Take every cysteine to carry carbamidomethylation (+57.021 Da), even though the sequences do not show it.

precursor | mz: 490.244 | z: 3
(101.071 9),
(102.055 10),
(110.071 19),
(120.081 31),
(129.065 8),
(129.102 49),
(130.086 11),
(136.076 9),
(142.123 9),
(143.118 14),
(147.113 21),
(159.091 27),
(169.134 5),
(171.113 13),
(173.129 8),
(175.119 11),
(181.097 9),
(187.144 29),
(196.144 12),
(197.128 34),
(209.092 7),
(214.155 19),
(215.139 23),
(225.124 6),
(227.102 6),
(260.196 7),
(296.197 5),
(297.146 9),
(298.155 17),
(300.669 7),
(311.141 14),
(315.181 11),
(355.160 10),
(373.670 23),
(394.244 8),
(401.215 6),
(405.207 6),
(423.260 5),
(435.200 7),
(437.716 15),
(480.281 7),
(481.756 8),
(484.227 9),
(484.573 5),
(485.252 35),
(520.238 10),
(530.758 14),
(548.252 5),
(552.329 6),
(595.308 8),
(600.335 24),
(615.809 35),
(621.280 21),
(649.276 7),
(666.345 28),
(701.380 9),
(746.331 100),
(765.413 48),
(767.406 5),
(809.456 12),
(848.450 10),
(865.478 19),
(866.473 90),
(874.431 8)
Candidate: QPE[Dehydrated]FHFTPEQVK
Assignment confidence: fair
Alternative assignments: none found
Peak labels:
(101.071 9) <a(1)>,
(102.055 10) <Imm-E>,
(110.071 19) <Imm-H>,
(120.081 31) <Imm-F>,
(129.065 8) <unassigned>,
(129.102 49) <y(1)-H2O>,
(130.086 11) <y(1)-NH3>,
(136.076 9) <unassigned>,
(142.123 9) <unassigned>,
(143.118 14) <unassigned>,
(147.113 21) <y(1)>,
(159.091 27) <unassigned>,
(169.134 5) <unassigned>,
(171.113 13) <unassigned>,
(173.129 8) <unassigned>,
(175.119 11) <unassigned>,
(181.097 9) <unassigned>,
(187.144 29) <unassigned>,
(196.144 12) <unassigned>,
(197.128 34) <unassigned>,
(209.092 7) <b(2)-NH3>,
(214.155 19) <unassigned>,
(215.139 23) <unassigned>,
(225.124 6) <unassigned>,
(227.102 6) <unassigned>,
(260.196 7) <unassigned>,
(296.197 5) <unassigned>,
(297.146 9) <unassigned>,
(298.155 17) <unassigned>,
(300.669 7) <y(5)²⁺>,
(311.141 14) <b(5)²⁺>,
(315.181 11) <unassigned>,
(355.160 10) <unassigned>,
(373.670 23) <unassigned>,
(394.244 8) <unassigned>,
(401.215 6) <unassigned>,
(405.207 6) <unassigned>,
(423.260 5) <unassigned>,
(435.200 7) <b(7)²⁺>,
(437.716 15) <unassigned>,
(480.281 7) <unassigned>,
(481.756 8) <unassigned>,
(484.227 9) <b(4)>,
(484.573 5) <precursor-NH3³⁺>,
(485.252 35) <unassigned>,
(520.238 10) <unassigned>,
(530.758 14) <unassigned>,
(548.252 5) <b(9)²⁺>,
(552.329 6) <unassigned>,
(595.308 8) <unassigned>,
(600.335 24) <y(5)>,
(615.809 35) <unassigned>,
(621.280 21) <b(5)>,
(649.276 7) <unassigned>,
(666.345 28) <unassigned>,
(701.380 9) <y(6)>,
(746.331 100) <unassigned>,
(765.413 48) <unassigned>,
(767.406 5) <unassigned>,
(809.456 12) <unassigned>,
(848.450 10) <y(7)>,
(865.478 19) <unassigned>,
(866.473 90) <unassigned>,
(874.431 8) <unassigned>

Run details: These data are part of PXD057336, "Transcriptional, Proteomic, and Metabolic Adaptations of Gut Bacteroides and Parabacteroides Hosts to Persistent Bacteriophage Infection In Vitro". Proteolysis: trypsin. The fragmentation method was HCD, and the measurements were made on Orbitrap Exploris 480.